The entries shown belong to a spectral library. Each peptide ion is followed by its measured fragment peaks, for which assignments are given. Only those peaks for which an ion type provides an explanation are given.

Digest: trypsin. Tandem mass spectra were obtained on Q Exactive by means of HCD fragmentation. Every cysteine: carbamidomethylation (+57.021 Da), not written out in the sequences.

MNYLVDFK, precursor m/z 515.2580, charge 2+
104.053 | 100 Imm-M; 120.081 | 81 Imm-F; 129.103 | 41 y1-H2O; 130.086 | 27 y1-NH3; 136.076 | 60 Imm-Y;
147.113 | 49 y1; 229.065 | 19 b2-NH3; 246.091 | 53 b2; 277.154 | 12 y2-NH3; 294.182 | 76 y2;
391.200 | 18 y3-H2O; 409.154 | 16 b3; 409.210 | 37 y3; 508.279 | 43 y4; 621.360 | 34 y5;
784.426 | 42 y6; 881.436 | 13 y7-NH3; 898.467 | 25 y7
Probability: 0.99

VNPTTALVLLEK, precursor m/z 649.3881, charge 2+
102.055 | 20 Imm-E; 129.102 | 41 y1-H2O; 130.086 | 26 y1-NH3; 147.113 | 47 y1; 186.124 | 20 a2;
197.092 | 36 b2-NH3; 214.119 | 59 b2; 276.156 | 18 y2; 389.240 | 22 y3; 484.279 | 21 int(PTTAL);
502.326 | 36 y4; 542.836 | 81 y10++; 601.398 | 28 y5; 714.480 | 28 y6; 785.515 | 43 y7;
886.561 | 90 y8; 987.612 | 47 y9; 1084.663 | 100 y10
Probability: 0.99

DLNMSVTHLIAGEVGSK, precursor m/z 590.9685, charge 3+
102.056 | 6 Imm-E; 104.053 | 7 Imm-M; 110.072 | 18 Imm-H; 129.103 | 15 y1-H2O; 130.086 | 10 y1-NH3;
147.113 | 18 y1; 201.124 | 100 a2; 229.119 | 21 b2; 234.146 | 8 y2; 244.130 | 6 int(VGS);
246.090 | 7 int(NM); 291.167 | 11 y3; 343.162 | 15 b3; 390.237 | 8 y4; 505.785 | 9 y10++;
576.300 | 8 y6; 605.845 | 6 y12++; 647.338 | 20 y7; 649.358 | 18 y13++; 714.877 | 13 y14++;
760.421 | 16 y8; 763.392 | 12 y15-NH3++; 771.902 | 20 y15++; 873.505 | 14 y9; 1010.567 | 8 y10;
1111.606 | 8 y11
Probability: 0.90

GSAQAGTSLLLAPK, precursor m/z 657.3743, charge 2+
101.071 | 19 Imm-Q; 129.103 | 21 y1-H2O; 130.087 | 7 y1-NH3; 145.061 | 11 b2; 147.113 | 17 y1;
198.088 | 48 b3-H2O; 200.103 | 55 int(AQ); 216.098 | 16 b3; 226.156 | 10 y2-H2O; 244.166 | 69 y2;
269.126 | 11 int(SAQ-H2O); 287.136 | 10 int(SAQ); 315.203 | 45 y3; 326.148 | 13 b4-H2O; 327.127 | 9 b4-NH3;
344.156 | 16 b4; 387.202 | 8 a5; 397.184 | 8 b5-H2O; 415.196 | 14 b5; 428.291 | 16 y4;
540.825 | 22 y11-H2O++; 541.367 | 8 y5; 654.455 | 7 y6; 741.488 | 24 y7; 881.544 | 7 y9-H2O;
899.558 | 100 y9; 952.578 | 8 y10-H2O; 970.595 | 88 y10; 1081.628 | 12 y11-NH3; 1098.645 | 8 y11
Probability: 0.99